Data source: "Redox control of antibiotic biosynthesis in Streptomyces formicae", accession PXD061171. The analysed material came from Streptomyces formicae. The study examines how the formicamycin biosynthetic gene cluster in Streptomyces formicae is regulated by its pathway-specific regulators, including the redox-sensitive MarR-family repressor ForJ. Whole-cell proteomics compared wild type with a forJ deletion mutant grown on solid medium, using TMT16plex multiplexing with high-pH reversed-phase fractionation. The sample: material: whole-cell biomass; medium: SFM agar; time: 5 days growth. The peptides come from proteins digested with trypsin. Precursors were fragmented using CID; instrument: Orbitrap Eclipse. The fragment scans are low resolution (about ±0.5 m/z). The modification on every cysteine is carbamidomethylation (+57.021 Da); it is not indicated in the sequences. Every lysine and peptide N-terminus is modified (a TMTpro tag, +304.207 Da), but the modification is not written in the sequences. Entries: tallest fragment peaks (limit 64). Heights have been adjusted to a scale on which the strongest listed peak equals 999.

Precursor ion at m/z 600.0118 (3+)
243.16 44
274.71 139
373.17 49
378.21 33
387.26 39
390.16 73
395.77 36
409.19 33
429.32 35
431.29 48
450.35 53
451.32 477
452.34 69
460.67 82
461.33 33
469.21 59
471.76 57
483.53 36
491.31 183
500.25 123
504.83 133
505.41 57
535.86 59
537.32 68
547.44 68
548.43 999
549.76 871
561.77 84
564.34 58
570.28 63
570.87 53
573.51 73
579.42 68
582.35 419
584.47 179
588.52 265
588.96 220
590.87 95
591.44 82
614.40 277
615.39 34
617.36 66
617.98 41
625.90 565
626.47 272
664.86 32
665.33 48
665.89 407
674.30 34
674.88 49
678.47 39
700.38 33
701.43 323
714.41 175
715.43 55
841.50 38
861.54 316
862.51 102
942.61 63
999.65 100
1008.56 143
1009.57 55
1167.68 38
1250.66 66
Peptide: YFVFFNQPK (very strong, 99%)
Mods: only the fixed ones
Molecular formula: C77[13C]14H130N14[15N]4O19
Calculated monoisotopic mass: 1797.0111 Da
Error: +1.4 ppm
Share of listed intensity explained: 44%
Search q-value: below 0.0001
Source protein: DUF124 domain-containing protein (KY5_5316, A0A291QFS8)
Residues: 53-61
Taxon: Streptomyces formicae
Precursor neutral mass: 1797.014 Da
Stretches of unproven order: F2-V3
Interpreted peaks:
- y2^2+, 274.71
- y4^2+, 395.77
- b4^2+, 431.29
- y1, 451.32
- y1 isotope, 452.34
- y5^2+, 469.21
- b5^2+, 504.83
- y2, 548.43
- b6^2+, 561.77
- b7^2+, 625.90
- y8^2+, 665.89
- b8^2+, 674.30
- b3, 714.41
- b3 isotope, 715.43
- b4, 861.54
- b4 isotope, 862.51
- b5, 1008.56
- b5 isotope, 1009.57
- b7, 1250.66